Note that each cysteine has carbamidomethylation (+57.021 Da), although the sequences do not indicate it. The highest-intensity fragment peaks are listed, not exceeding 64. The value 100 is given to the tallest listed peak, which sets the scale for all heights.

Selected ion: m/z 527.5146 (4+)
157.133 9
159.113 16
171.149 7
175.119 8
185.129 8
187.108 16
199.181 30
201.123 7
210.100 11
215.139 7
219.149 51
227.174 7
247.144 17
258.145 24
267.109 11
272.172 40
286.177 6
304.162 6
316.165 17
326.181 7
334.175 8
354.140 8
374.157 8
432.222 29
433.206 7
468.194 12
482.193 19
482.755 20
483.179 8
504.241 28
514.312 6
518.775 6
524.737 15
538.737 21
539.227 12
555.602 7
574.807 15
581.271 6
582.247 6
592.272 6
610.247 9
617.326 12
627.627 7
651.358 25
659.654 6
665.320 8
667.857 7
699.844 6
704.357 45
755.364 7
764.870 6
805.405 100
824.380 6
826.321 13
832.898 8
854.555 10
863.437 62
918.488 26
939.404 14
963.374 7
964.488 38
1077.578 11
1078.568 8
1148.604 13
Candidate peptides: {"ILSEHEVEDHLTSIAERE": 0.99}
Modifications: none; Molecular formula: C89H143N25O34; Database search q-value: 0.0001; Source protein: Putative proteasome subunit alpha1 (TGGT1_242290, A0A125YL90); Organism: Toxoplasma gondii; Observed mass: 2106.029 Da
Fragment annotation: {"304.162": "y_2", "433.206": "y_3", "504.241": "y_4", "617.326": "y_5", "704.357": "y_6", "805.405": "y_7", "918.488": "y_8", "699.844": "y_12^2+", "832.898": "y_14^2+", "555.602": "y_14^3+", "627.627": "y_16^3+", "665.320": "y_17^3+", "227.174": "b_2", "755.364": "y_13-H2O^2+", "824.380": "y_14-NH3^2+", "199.181": "a_2", "354.140": "SEH internal"}

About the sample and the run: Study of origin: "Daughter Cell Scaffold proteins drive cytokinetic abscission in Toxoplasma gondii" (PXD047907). The biological source of the sample is Toxoplasma gondii GT1. Sample conditions: material: tachyzoites. The protease used was trypsin. What were the spectra measured on? Q Exactive.